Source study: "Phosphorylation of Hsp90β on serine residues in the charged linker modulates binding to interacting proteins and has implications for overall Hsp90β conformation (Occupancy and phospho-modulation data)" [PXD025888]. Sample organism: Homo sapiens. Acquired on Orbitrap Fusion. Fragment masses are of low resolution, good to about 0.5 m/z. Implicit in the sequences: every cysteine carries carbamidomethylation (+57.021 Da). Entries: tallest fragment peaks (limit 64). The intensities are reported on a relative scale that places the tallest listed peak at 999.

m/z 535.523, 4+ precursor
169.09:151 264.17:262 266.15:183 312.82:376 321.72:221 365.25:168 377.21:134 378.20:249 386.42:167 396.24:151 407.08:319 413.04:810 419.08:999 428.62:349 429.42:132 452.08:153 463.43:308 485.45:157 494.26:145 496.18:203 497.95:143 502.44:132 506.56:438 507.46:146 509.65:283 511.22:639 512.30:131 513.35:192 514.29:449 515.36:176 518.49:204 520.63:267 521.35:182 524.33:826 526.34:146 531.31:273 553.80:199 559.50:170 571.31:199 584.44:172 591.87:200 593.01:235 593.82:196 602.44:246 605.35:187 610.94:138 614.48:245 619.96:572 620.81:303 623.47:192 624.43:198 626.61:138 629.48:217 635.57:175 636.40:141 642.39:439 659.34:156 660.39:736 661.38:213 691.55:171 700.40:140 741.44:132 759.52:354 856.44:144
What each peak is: 264.17 -> b2+ | 365.25 -> y3+ | 378.20 -> b3+ | 386.42 -> b6++ | 463.43 -> y8-H3PO4++ | 511.22 -> precursor-H3PO4++++ | 513.35 -> y4-H2O+ | 514.29 -> b4+ | 515.36 -> b4+ M+1 | 571.31 -> y10-H3PO4++ | 642.39 -> b5+ or b10++ | 660.39 -> y5+ | 661.38 -> y5+ M+1 | 691.55 -> b12-H3PO4++ | 700.40 -> y12-H3PO4++ | 741.44 -> y6-H2O+ | 759.52 -> y6+ | 856.44 -> y7+
Candidate sequences: {"R[Label:13C(6)15N(4)]PNK[Label:13C(6)15N(2)]QEESES[Phospho]PVER[Label:13C(6)15N(4)]PLK[Label:13C(6)15N(2)]": 0.98}
Mods: a heavy SILAC label on R1, a heavy SILAC label on K4, phosphorylation on S10, a heavy SILAC label on R14 and a heavy SILAC label on K17
Formula: C61[13C]24H144N15[15N]12O33P
Calculated mass: 2138.0607 Da
Source protein: SRSF protein kinase 1 (SRPK1, Q96SB4)
Neutral mass: 2138.063 Da
Order not fixed by the main ion series: R1-P2, Q5-E6, E7-S10, E13-R14, P15-K17